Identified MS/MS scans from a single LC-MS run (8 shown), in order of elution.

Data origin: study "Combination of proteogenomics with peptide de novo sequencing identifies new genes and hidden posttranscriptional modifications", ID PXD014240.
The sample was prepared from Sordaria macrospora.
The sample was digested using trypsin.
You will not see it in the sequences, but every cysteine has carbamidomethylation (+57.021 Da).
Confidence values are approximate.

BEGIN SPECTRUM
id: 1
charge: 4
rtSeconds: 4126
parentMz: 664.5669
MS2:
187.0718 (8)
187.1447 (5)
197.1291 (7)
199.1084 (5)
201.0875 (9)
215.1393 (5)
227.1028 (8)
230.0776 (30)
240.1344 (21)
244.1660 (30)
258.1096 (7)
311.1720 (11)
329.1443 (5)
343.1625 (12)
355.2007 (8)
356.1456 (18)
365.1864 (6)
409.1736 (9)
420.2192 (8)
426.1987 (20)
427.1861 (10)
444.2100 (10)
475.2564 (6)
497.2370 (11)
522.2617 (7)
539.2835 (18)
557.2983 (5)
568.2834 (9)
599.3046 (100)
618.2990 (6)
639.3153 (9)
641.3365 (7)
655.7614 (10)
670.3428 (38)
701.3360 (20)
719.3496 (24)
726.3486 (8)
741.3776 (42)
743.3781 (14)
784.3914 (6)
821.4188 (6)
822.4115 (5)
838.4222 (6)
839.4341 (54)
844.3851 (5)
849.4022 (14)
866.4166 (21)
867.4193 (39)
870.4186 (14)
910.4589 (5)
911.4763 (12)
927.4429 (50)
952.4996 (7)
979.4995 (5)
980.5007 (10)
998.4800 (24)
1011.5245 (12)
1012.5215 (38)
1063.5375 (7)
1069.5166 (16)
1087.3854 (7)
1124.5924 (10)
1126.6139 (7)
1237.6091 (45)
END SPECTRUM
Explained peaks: 244.1660 y2, 599.3046 y5, 670.3428 y6, 741.3776 y7, 870.4186 y8, 927.4429 y9, 998.4800 y10, 1069.5166 y11, 1237.6091 y13, 719.3496 y15²⁺, 230.0776 b2, 343.1625 b3, 444.2100 b4, 557.2983 b5, 743.3781 b6, 355.2007 y3-H2O, 426.1987 b4-H2O, 427.1861 b4-NH3, 539.2835 b5-H2O, 726.3486 b6-NH3, 187.0718 internal GE, 187.1447 internal LT-CO, 197.1291 internal LT-H2O, 199.1084 internal PE-CO, 201.0875 internal EA, 215.1393 internal LT, 227.1028 internal PE, 240.1344 internal APA, 258.1096 internal AGE, 311.1720 internal APAA, 329.1443 internal AAGE, 356.1456 internal PEE, 497.2370 internal PAAAGE
Putative peptide: DNLTLWTSSEAEAPAAAGEAAPEEPK
Reliability: 0.99
Could also be: -
Probably co-isolated: ERGFQTFITAPTYLMSK (3+, m/z 664.01): 365.1864 y3, 618.2990 b5, 641.3365 y5, 839.4341 y7, 866.4166 b7, 979.4995 b8, 1011.5245 y9

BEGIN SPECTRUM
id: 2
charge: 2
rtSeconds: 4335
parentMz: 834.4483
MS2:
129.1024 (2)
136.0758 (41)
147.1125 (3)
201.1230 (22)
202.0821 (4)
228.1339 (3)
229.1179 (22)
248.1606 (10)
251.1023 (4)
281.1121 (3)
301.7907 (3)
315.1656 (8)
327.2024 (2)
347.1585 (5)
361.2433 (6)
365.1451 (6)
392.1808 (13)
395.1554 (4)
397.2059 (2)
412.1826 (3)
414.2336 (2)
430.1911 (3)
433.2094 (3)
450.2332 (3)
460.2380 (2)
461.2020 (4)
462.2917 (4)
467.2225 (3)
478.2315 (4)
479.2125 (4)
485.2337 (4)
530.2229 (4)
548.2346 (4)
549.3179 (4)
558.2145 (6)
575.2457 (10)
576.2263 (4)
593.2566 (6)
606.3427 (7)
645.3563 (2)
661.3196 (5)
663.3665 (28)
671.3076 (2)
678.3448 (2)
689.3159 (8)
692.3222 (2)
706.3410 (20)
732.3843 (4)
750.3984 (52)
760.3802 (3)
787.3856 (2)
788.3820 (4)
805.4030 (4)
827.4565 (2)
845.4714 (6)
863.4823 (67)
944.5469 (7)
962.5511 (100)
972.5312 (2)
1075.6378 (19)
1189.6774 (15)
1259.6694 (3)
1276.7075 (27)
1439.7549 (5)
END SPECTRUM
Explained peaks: 147.1125 y1, 248.1606 y2, 361.2433 y3, 462.2917 y4, 549.3179 y5, 606.3427 y6, 663.3665 y7, 750.3984 y8, 863.4823 y9, 962.5511 y10, 1075.6378 y11, 1189.6774 y12, 1276.7075 y13, 229.1179 b2, 392.1808 b3, 479.2125 b4, 593.2566 b5, 706.3410 b6, 805.4030 b7, 129.1024 y1-H2O, 645.3563 y7-H2O, 732.3843 y8-H2O, 845.4714 y9-H2O, 944.5469 y10-H2O, 461.2020 b4-H2O, 575.2457 b5-H2O, 576.2263 b5-NH3, 689.3159 b6-NH3, 788.3820 b7-NH3, 201.1230 a2, 678.3448 a6, 202.0821 internal SN, 228.1339 internal NI, 251.1023 internal YS, 315.1656 internal SNI, 327.2024 internal NIV, 365.1451 internal YSN, 414.2336 internal SNIV, 478.2315 internal LYSN, 136.0758 imm. Y
Putative peptide: DLYSNIVLSGGSTLTK
Reliability: 0.99
Could also be: -

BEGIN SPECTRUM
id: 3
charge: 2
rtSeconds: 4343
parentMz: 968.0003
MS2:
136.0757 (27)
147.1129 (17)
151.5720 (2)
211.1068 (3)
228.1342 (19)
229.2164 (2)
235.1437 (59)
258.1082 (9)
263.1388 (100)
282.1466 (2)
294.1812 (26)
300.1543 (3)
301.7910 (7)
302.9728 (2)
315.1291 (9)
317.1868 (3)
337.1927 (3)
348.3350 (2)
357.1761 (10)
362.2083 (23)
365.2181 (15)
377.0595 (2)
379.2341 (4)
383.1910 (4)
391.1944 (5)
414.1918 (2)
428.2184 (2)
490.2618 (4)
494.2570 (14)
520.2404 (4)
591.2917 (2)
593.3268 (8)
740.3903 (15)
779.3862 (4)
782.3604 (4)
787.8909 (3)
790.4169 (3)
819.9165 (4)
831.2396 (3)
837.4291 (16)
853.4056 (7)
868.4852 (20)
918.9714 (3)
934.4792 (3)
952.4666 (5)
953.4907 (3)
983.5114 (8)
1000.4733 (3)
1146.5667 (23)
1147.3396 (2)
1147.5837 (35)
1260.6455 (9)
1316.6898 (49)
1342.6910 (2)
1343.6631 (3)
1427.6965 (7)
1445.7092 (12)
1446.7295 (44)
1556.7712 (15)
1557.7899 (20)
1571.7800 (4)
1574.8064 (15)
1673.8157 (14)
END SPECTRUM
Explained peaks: 147.1129 y1, 294.1812 y2, 365.2181 y3, 494.2570 y4, 593.3268 y5, 740.3903 y6, 868.4852 y7, 983.5114 y8, 1146.5667 y9, 1316.6898 y11, 1445.7092 y12, 263.1388 b2, 362.2083 b3, 490.2618 b4, 952.4666 b8, 1342.6910 b11, 1427.6965 y12-H2O, 1556.7712 y13-NH3, 934.4792 b8-H2O, 235.1437 a2, 228.1342 internal VQ, 258.1082 internal QE, 300.1543 internal EGI, 315.1291 internal QEG, 357.1761 internal VQE, 391.1944 internal YVQ, 520.2404 internal YVQE, 136.0757 imm. Y
Putative peptide: VYVQEGIYDKFVEAFK
Reliability: 0.99
Could also be: -

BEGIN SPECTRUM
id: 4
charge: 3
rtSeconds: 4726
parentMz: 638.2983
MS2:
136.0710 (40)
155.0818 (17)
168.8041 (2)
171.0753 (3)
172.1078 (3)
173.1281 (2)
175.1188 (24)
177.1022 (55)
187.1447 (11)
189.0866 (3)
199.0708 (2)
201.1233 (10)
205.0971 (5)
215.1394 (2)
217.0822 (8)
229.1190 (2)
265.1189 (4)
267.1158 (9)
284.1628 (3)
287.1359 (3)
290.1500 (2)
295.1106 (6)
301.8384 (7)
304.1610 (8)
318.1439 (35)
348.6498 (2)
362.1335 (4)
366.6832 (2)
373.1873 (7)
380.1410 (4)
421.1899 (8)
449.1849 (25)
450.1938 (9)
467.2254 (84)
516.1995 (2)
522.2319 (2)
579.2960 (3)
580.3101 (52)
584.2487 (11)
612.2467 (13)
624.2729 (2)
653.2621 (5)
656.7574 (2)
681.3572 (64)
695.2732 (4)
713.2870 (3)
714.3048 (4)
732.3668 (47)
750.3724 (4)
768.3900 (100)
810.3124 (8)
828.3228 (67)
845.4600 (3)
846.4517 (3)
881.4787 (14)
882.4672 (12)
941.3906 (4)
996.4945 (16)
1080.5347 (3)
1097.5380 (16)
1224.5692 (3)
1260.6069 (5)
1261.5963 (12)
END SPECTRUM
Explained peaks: 175.1188 y1, 304.1610 y2, 467.2254 y3, 580.3101 y4, 681.3572 y5, 768.3900 y6, 881.4787 y7, 996.4945 y8, 1097.5380 y9, 1260.6069 y10, 205.0971 b2, 522.2319 b5, 287.1359 y2-NH3, 450.1938 y3-NH3, 750.3724 y6-H2O, 1080.5347 y9-NH3, 177.1022 a2, 155.0818 internal PG, 171.0753 internal ST-H2O, 173.1281 internal LS-CO, 187.1447 internal TI-CO, 189.0866 internal ST, 199.0708 internal TD-H2O, 201.1233 internal LS, 215.1394 internal TI, 217.0822 internal TD, 229.1190 internal DL, 265.1189 internal YT, 267.1158 internal YM-CO, 295.1106 internal YM, 318.1439 internal PGY, 449.1849 internal PGYM, 612.2467 internal PGYMY
Putative peptide: GFPGYMYTDLSTIYER
Reliability: 0.99
Could also be: -

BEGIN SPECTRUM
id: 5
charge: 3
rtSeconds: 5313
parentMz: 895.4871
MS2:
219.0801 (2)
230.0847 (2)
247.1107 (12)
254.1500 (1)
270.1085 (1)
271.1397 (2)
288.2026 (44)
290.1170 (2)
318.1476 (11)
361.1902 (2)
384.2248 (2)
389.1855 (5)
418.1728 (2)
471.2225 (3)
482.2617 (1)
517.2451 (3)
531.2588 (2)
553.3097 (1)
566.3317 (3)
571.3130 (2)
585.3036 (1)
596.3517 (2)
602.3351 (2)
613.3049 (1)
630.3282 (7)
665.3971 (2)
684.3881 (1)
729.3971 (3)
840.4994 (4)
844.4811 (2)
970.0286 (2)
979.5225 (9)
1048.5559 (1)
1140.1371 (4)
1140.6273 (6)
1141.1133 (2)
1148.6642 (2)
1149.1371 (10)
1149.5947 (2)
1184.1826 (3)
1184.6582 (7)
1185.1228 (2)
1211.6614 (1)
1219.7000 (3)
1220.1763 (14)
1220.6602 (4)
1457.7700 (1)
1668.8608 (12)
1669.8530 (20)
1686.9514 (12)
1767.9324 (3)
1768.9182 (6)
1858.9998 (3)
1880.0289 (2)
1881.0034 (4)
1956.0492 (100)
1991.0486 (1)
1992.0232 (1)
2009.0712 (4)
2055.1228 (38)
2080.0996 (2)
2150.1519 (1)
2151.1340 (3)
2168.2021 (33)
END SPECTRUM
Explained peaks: 288.2026 y2, 571.3130 y5, 840.4994 y7, 1686.9514 y15, 1858.9998 y17, 1956.0492 y18, 2055.1228 y19, 2168.2021 y20, 247.1107 b2, 318.1476 b3, 389.1855 b4, 517.2451 b5, 630.3282 b6, 729.3971 b7, 553.3097 y5-H2O, 1457.7700 y13-NH3, 254.1500 b3-CH4SO, 566.3317 b6-CH4SO, 613.3049 b6-NH3, 665.3971 b7-CH4SO, 1048.5559 b20-H2O²⁺, 361.1902 a4, 602.3351 a6, 219.0801 internal M(ox)A, 270.1085 internal PGD, 271.1397 internal AAQ, 290.1170 internal M(ox)AA, 384.2248 internal AAQL, 418.1728 internal M(ox)AAQ, 482.2617 internal PGDLV
Putative peptide: VM(ox)AAQLVPGDLVLFTTGDRIPADIR
Reliability: 0.90
Could also be: -

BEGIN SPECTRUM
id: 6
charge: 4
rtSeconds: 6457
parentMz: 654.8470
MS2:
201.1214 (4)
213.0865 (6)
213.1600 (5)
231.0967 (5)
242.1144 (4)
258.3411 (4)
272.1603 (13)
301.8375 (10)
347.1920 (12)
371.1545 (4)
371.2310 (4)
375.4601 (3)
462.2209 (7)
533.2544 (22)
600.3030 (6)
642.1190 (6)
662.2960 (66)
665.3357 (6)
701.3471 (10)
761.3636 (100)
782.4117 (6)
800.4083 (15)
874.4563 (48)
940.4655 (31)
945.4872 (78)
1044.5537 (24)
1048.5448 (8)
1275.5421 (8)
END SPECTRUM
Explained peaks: 347.1920 y3, 462.2209 y4, 533.2544 y5, 662.2960 y6, 761.3636 y7, 874.4563 y8, 945.4872 y9, 1044.5537 y10, 272.1603 b3, 371.2310 b4, 701.3471 b8, 800.4083 b9, 782.4117 b9-H2O, 940.4655 b11-H2O, 201.1214 internal SL, 213.0865 internal TE-H2O, 213.1600 internal LV, 231.0967 internal TE
Putative peptide: TGLVDASGVASLLGTTEVAIVEADAEK
Reliability: 0.90
Could also be: -

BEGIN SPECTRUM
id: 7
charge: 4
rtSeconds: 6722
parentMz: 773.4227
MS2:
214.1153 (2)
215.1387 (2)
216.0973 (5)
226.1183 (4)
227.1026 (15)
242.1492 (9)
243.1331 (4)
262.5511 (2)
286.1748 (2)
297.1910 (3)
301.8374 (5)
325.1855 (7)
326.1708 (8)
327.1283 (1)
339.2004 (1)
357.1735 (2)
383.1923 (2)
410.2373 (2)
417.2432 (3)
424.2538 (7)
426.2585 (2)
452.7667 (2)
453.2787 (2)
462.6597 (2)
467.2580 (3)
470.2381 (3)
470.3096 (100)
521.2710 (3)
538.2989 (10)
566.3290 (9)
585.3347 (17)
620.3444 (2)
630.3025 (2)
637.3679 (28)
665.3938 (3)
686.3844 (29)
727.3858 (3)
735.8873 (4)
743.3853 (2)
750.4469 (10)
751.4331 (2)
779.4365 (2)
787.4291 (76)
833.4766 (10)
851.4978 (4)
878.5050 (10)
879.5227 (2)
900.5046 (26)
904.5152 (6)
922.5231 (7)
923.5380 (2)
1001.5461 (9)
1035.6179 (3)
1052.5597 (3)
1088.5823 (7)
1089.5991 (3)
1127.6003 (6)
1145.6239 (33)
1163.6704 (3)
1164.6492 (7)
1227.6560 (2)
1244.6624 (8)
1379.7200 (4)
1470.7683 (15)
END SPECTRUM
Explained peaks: 470.3096 y4, 585.3347 y5, 686.3844 y6, 787.4291 y7, 900.5046 y8, 1001.5461 y9, 1088.5823 y10, 1145.6239 y11, 1244.6624 y12, 1470.7683 y14, 735.8873 y14²⁺, 242.1492 b3, 339.2004 b4, 410.2373 b5, 467.2580 b6, 566.3290 b7, 665.3938 b8, 779.4365 b9, 878.5050 b10, 1163.6704 b13, 453.2787 y4-NH3, 1127.6003 y11-H2O, 1227.6560 y12-NH3, 727.3858 y14-NH3²⁺, 214.1153 internal VN, 215.1387 internal IT, 216.0973 internal NT, 226.1183 internal PAG, 227.1026 internal PE, 243.1331 internal LE, 286.1748 internal ITA, 325.1855 internal PAGV, 326.1708 internal PEV, 357.1735 internal LEN, 383.1923 internal PEVG, 424.2538 internal PAGVV, 538.2989 internal PAGVVN
Putative peptide: AGIPAGVVNVITALENTPEVGSTLTTDPVVR
Reliability: 0.99
Could also be: -

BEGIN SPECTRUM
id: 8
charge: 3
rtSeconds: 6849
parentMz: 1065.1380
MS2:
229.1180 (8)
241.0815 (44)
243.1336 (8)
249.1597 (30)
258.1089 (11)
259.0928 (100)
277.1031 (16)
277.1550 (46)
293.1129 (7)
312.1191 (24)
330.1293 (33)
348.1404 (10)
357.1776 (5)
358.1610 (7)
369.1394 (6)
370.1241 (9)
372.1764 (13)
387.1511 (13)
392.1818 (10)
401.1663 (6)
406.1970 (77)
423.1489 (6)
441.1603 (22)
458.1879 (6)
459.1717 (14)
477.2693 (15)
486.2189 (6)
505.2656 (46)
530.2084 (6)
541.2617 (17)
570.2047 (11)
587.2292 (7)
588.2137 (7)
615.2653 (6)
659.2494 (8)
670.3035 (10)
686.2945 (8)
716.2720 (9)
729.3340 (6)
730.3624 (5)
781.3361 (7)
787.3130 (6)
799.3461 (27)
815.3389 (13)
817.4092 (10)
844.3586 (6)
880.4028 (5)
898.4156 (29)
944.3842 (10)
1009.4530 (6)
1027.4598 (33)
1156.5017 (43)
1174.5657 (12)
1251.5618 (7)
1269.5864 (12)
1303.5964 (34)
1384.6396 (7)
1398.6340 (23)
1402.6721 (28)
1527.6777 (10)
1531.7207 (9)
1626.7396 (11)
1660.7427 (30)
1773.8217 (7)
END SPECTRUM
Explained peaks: 277.1031 y2, 348.1404 y3, 277.1550 b2, 406.1970 b3, 505.2656 b4, 817.4092 b8, 1174.5657 b11, 1303.5964 b12, 1402.6721 b13, 1531.7207 b14, 259.0928 y2-H2O, 330.1293 y3-H2O, 459.1717 y4-H2O, 588.2137 y5-H2O, 659.2494 y6-H2O, 249.1597 a2, 477.2693 a4, 229.1180 internal EV, 243.1336 internal EL, 258.1089 internal QE, 293.1129 internal YE, 357.1776 internal EVQ, 358.1610 internal LDE, 369.1394 internal QEE-H2O, 372.1764 internal EEL, 387.1511 internal QEE, 392.1818 internal YEV, 401.1663 internal AEEA, 458.1879 internal QEEA, 486.2189 internal EEVQ, 541.2617 internal PAGSLD
Putative peptide: LYEVPAGSLDEEVEELEEVQEEAEEAEE
Reliability: 0.90
Could also be: -